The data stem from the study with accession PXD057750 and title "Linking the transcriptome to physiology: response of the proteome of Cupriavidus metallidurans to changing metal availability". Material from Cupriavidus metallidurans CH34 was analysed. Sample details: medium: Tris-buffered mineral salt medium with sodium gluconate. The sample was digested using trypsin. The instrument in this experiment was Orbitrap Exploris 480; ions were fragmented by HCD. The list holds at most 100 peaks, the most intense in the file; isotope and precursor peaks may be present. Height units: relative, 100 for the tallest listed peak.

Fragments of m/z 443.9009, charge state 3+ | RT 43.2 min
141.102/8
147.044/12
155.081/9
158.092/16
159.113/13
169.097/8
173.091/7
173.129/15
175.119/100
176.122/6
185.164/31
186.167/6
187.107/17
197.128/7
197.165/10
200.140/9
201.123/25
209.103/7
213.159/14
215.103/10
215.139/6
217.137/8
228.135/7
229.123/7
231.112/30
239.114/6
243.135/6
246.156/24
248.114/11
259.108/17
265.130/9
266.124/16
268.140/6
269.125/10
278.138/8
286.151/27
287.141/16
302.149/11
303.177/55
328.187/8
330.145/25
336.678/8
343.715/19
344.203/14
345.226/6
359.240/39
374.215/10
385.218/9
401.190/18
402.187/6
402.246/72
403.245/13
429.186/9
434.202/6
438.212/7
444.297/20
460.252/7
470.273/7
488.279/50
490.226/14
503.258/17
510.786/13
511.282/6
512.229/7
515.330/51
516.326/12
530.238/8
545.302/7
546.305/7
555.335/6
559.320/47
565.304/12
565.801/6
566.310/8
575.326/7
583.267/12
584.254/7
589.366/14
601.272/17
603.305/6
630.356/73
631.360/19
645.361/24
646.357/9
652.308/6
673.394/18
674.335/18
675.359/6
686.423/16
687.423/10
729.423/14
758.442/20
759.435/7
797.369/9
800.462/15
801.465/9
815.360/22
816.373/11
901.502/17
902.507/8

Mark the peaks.
y1-NH3 = 158.09; y1 = 175.12; y1 isotope = 176.12; int. GAH = 266.12; y2-NH3 = 286.15; y2 = 303.18; int. VDL = 328.19; y3-NH3 = 385.22; a4 = 401.19; y3 = 402.25; b4 = 429.19; y9-H2O 2+ = 510.79; y9-NH3 2+ = 511.28; b5-H2O = 512.23; y4 = 515.33; b5 = 530.24; y10-H2O 2+ = 546.31; b6-H2O = 583.27; b6 = 601.27; y5 = 630.36; y5 isotope = 631.36; y6 = 729.42; y7 = 800.46; y7 isotope = 801.47; b8 = 815.36; y8 = 901.50; y8 isotope = 902.51

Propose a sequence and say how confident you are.
YGAHTAVDLVQR
Estimated probability: 99%

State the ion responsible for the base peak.
m/z 175.119 is labelled y1, which refers to the last residue (R), charge 1+.

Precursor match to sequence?
Compared with the calculated m/z (443.9018), the error amounts to -2.1 ppm.

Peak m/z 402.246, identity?
m/z 402.246 is labelled y3, which refers to the last 3 residues (VQR), charge 1+.